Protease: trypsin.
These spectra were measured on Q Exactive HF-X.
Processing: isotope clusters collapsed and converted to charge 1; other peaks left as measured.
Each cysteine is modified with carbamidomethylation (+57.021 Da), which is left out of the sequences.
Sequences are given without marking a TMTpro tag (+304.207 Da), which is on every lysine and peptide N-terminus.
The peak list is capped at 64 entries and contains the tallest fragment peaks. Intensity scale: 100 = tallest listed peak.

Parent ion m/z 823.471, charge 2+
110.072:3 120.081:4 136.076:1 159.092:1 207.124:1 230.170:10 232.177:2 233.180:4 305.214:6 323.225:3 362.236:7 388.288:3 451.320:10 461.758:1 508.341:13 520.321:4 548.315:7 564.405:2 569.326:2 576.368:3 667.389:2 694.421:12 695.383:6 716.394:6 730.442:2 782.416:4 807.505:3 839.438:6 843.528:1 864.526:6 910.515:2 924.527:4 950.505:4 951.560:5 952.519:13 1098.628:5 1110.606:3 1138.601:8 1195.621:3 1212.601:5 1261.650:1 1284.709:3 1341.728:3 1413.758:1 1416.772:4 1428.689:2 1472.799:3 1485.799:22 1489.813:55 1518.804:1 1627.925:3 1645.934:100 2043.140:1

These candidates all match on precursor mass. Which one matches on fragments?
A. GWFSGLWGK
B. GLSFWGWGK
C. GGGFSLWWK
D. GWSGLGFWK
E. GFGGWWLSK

Answer: A
Matches (b and y ions) = 16 for A, 8 for B, 4 for C, 6 for D and 5 for E.

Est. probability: 99%
Peaks accounted for: 1645.934 [p] | 508.341 [y2] | 952.519 [b6] | 694.421 [y3] | 451.320 [y1] | 1138.601 [b7] | 548.315 [b2] | 362.236 [b1] | 839.438 [b5] | 695.383 [b3] | 305.214 [intact tag] | 864.526 [y5] | 951.560 [y6] | 1098.628 [y7] | 924.527 [a6] | 782.416 [b4] | 120.081 [imm F] | 520.321 [a2] | 1110.606 [a7] | 1284.709 [y8] | 1195.621 [b8] | 807.505 [y4] | 667.389 [a3] | 159.092 [imm W]